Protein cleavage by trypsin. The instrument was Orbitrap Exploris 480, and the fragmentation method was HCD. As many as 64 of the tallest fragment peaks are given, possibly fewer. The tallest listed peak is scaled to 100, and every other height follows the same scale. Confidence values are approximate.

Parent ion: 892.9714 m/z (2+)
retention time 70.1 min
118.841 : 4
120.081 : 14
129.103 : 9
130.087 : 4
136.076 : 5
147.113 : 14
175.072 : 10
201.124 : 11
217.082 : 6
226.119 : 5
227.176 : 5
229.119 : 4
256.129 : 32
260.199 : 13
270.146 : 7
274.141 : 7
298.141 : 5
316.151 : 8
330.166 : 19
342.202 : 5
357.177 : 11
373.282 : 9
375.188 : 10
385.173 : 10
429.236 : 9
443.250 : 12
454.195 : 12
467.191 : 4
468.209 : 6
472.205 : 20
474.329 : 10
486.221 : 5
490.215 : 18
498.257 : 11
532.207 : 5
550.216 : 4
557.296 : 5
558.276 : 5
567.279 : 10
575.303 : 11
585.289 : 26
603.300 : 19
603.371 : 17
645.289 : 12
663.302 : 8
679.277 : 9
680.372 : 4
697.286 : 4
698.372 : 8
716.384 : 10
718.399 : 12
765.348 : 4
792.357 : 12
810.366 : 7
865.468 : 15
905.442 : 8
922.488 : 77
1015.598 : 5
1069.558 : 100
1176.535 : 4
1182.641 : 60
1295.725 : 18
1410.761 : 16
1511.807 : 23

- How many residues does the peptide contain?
  Length: 16 residues.

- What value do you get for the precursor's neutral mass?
  By the relation M = (m/z − 1.00728) × 2, M is 1783.928 Da.

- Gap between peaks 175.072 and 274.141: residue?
  The spacing comes out at 99.069. That corresponds to valine (V), residue mass 99.068.

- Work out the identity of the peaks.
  [(1069.558, "y9"), (922.488, "y8"), (1182.641, "y10"), (256.129, "b3-H2O"), (585.289, "b6-H2O"), (1511.807, "y13"), (472.205, "b5-H2O"), (603.300, "b6"), (330.166, "internal TDL"), (490.215, "b5"), (1295.725, "y11"), (603.371, "y5"), (1410.761, "y12"), (865.468, "y7"), (120.081, "immonium F"), (147.113, "y1"), (260.199, "y2"), (443.250, "internal TDLL"), (718.399, "y6"), (575.303, "a6"), (357.177, "b4-H2O"), (201.124, "internal VT"), (716.384, "b7"), (375.188, "b4"), (474.329, "y4"), (175.072, "b2"), (373.282, "y3"), (429.236, "internal VTDL"), (129.103, "y1-H2O"), (316.151, "internal VTD"), (698.372, "b7-H2O"), (274.141, "b3"), (217.082, "internal TD"), (342.202, "internal DLL"), (227.176, "internal LL"), (298.141, "internal VTD-H2O"), (467.191, "internal FGFD"), (229.119, "internal DL"), (130.087, "y1-NH3")]

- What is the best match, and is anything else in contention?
  1. SSVTDLLFGFDETILK (near certain, 99%)

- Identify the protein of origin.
  Cupin type-1 domain-containing protein (HID58_056480, A0ABQ8APP6, Brassica napus), residues 186 to 201 (shared; other genes: 5).

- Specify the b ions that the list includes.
  b2, b3, b4, b5, b6 and b7.

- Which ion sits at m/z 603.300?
  The peak at m/z 603.300 is assigned to b6, which represents the first 6 residues (SSVTDL), charge 1+.

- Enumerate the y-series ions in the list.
  y1, y2, y3, y4, y5, y6, y7, y8, y9, y10, y11, y12 and y13.